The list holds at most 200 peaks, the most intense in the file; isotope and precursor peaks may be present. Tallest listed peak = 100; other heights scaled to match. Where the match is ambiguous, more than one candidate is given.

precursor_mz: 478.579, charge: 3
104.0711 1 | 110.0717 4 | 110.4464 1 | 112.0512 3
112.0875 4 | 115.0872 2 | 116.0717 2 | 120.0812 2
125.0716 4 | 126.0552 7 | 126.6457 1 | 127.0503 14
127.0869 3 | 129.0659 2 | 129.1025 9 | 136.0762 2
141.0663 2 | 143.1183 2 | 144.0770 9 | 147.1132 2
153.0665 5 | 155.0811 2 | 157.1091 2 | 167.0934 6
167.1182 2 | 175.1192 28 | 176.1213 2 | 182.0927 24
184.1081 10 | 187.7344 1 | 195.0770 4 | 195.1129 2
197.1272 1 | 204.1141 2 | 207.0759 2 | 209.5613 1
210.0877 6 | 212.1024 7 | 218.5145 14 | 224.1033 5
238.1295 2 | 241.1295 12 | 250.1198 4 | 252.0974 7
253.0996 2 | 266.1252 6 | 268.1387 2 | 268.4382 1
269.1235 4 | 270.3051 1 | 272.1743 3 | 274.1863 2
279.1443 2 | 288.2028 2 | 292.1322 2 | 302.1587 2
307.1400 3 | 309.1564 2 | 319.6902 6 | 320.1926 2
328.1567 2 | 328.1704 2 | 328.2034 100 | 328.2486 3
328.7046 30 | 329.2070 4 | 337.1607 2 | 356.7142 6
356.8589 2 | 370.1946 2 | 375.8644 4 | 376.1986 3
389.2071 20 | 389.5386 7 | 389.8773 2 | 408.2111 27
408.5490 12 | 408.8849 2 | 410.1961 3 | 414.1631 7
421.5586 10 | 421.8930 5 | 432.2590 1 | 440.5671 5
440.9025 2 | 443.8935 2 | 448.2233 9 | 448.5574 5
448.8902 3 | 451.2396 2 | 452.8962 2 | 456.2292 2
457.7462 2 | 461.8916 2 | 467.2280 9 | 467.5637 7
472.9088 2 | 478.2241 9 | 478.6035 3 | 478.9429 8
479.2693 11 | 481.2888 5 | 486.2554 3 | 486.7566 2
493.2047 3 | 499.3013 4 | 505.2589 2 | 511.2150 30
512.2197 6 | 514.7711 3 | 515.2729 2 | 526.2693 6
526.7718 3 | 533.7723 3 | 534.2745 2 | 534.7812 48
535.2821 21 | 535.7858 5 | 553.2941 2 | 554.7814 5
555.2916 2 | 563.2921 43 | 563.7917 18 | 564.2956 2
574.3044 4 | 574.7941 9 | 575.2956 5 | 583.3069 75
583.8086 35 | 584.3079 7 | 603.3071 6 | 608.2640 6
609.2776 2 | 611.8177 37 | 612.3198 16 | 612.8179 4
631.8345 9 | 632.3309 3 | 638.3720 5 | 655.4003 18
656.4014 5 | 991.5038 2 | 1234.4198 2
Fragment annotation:
  175.1192 y1+ +R
  655.4003 y5+
  328.2034 y5++
  457.7462 y7++ +SD(cam)
  514.7711 y8++ +N
  563.2921 y9++ +P
  375.8644 y9+++
  611.8177 y10++ +P
  440.5671 y11+++ +P
  212.1024 b2+ +NP
  309.1564 b3+ +P
  157.1091 y1-H2O+
  638.3720 y5-NH3+
  319.6902 y5-NH3++
  554.7814 y9-NH3++
  603.3071 y10-NH3++
  195.0770 b2-NH3+
  292.1322 b3-NH3+
  184.1081 a2+
  472.9088 parent-NH3+++
  481.2888 int PNLR
  112.0875 immonium R-NH3
  176.1213 y1+ isotope
  320.1926 y5-NH3++ isotope
  328.7046 y5++ isotope
  329.2070 y5++ 2nd isotope
  376.1986 y9+++ isotope
  440.9025 y11+++ isotope
  515.2729 y8++ isotope
  563.7917 y9++ isotope
  564.2956 y9++ 2nd isotope
  612.3198 y10++ isotope
  612.8179 y10++ 2nd isotope
  656.4014 y5+ isotope
Best hit: NPPPNSD(cam)PNLRR [0.70]; alternatively something else [0.30]
Neutral mass: 1432.715 Da

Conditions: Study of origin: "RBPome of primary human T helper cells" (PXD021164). The material is from Homo sapiens. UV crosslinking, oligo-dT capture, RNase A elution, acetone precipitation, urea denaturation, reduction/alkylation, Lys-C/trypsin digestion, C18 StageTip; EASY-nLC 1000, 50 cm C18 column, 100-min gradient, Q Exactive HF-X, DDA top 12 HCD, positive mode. Recorded for this sample: material: CD4+ T helper cells (TH0 culture); treatment: UV crosslinking; extract: oligo-dT RNA interactome capture eluate, RNase treated. The protease used was trypsin. These are HCD spectra.